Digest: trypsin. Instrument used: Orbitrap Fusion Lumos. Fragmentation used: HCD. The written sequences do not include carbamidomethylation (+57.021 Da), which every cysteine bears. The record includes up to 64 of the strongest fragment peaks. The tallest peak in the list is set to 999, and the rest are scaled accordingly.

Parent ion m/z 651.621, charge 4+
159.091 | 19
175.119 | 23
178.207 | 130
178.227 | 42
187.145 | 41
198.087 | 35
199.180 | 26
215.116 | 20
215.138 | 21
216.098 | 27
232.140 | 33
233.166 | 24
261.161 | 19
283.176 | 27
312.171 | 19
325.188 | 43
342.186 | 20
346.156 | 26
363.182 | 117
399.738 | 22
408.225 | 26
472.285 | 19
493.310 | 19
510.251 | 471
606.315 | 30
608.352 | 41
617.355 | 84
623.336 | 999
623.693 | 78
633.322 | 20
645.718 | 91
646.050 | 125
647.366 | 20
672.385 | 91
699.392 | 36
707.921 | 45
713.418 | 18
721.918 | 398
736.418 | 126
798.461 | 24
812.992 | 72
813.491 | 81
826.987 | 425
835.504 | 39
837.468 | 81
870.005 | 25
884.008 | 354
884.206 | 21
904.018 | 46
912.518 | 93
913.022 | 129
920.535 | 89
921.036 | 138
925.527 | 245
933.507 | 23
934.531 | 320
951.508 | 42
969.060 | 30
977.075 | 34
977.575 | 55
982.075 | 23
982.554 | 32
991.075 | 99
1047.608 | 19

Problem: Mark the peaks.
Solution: {"y1+ +R": 175.119, "y2+ +G": 232.140, "y3+ +M": 363.182, "y4+ +F": 510.251, "y5+ +I": 623.336, "y5++": 312.171, "y6+ +I": 736.418, "y7+ +T": 837.468, "y8+ +N": 951.508, "b3+ +ANR": 342.186, "b6+ +PFL": 699.392, "b7+ +V": 798.461, "b7++": 399.738, "b11++": 672.385, "b12++ +V": 721.918, "b14++ +PL": 826.987, "b15++ +N": 884.008, "b16++ +T": 934.531, "b17++ +I": 991.075, "b18++ +I": 1047.608, "y2-NH3+": 215.116, "y3-NH3+": 346.156, "y5-NH3+": 606.315, "y8-H2O+": 933.507, "b16-H2O++": 925.527, "b17-H2O++": 982.075, "b17-NH3++": 982.554, "parent-NH3++++": 647.366, "internal TI-CO": 187.145, "internal NT-H2O": 198.087, "internal TI": 215.138, "internal NT": 216.098, "internal FL-CO": 233.166, "internal FL": 261.161, "internal PLN": 325.188}

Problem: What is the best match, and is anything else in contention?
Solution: ANRPFLVFIREVPLNTIIFMGR (confidence 99%)

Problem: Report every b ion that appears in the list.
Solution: b3, b6, b7, b11, b12, b14, b15, b16, b17 and b18.

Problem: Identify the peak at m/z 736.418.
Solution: mz=736.418; ion=y6+; description=the last 6 residues (IIFMGR), charge 1+

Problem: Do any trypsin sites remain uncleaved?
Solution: It contains 1, located after R10.

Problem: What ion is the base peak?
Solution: m/z 623.336, ion y5+, the last 5 residues (IFMGR), charge 1+.